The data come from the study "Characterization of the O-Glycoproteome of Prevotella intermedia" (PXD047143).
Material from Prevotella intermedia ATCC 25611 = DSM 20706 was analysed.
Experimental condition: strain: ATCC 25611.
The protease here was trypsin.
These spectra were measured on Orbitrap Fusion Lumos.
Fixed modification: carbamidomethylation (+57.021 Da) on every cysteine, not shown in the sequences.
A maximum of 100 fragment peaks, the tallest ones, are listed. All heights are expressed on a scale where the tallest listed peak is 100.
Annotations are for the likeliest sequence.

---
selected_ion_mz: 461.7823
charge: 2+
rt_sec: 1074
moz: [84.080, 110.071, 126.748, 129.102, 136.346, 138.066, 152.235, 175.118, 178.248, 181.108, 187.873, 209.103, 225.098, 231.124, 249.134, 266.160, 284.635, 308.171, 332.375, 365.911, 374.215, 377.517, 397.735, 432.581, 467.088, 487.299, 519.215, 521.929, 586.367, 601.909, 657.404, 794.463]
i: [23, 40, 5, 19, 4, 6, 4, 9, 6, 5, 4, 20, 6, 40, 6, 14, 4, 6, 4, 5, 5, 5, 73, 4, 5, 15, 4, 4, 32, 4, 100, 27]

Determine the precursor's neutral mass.
It is 921.550 Da, since (m/z − 1.00728) × 2 gives that value.

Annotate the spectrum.
175.118 y1+
374.215 y3+
487.299 y4+
586.367 y5+
657.404 y6+
794.463 y7+
397.735 y7++
266.160 b2+
249.134 b2-NH3+
181.108 int HA-CO
209.103 int HA
308.171 int HAV
84.080 immonium K-NH3
110.071 immonium H

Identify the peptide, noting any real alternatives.
KHAVLAQR
Est. probability: 99%

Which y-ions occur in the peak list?
y1, y3, y4, y5, y6 and y7.

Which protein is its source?
Vitamin B12-dependent ribonucleotide reductase (CTM59_03380, A0A2M8TMM1), residues 338 to 345 (other genes whose proteins hold it: 13).

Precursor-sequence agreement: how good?
Calculated m/z: 461.7827; error: -0.9 ppm.

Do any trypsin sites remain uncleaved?
Cleavage did not occur after K1; the total is 1.